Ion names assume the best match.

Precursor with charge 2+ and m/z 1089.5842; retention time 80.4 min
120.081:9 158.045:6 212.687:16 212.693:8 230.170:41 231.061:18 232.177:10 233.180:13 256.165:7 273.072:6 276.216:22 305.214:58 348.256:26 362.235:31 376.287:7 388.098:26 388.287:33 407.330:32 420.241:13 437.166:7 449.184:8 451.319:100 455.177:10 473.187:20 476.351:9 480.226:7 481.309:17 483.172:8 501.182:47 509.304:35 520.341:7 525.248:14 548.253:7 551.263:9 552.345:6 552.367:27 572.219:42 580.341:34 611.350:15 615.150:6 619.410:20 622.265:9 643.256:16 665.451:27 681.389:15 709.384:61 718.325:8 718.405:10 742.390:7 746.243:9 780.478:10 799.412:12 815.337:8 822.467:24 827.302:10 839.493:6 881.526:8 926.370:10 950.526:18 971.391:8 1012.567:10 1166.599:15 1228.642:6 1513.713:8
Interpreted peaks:
ion	m/z
y_1 +K[TMTpro]	451.319
y_2 +T	552.367
y_3 +L	665.451
y_4 +D	780.478
y_5 +T	881.526
y_6 +M	1012.567
y_8 +TD	1228.642
b_1 +[TMTpro]-G	362.235
b_2 +F	509.304
b_3 +A	580.341
b_4 +E	709.384
b_5 +L	822.467
b_6 +Q	950.526
b_8 +TD	1166.599
b_11 +MTD	1513.713
a_2	481.309
a_3	552.345
a_4	681.389
immonium F	120.081
tag ion	305.214
Candidates, best first: {"[TMTpro]-GFAELQTDMTDLTK[TMTpro]": "99%"}
Modified residues: a TMTpro tag on the N-terminus and a TMTpro tag on K14; Formula: C83[13C]14H158N18[15N]4O31S; Calculated mass: 2177.1535 Da; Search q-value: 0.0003; Order not shown by the fragments: T7-D8

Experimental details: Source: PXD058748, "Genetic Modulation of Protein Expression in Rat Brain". Species of origin: Rattus norvegicus. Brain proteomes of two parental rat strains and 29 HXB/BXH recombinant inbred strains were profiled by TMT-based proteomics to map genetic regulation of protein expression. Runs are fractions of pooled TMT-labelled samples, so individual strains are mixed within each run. The sample: material: whole brain. The digest was prepared with trypsin. Measured on Orbitrap Fusion (HCD).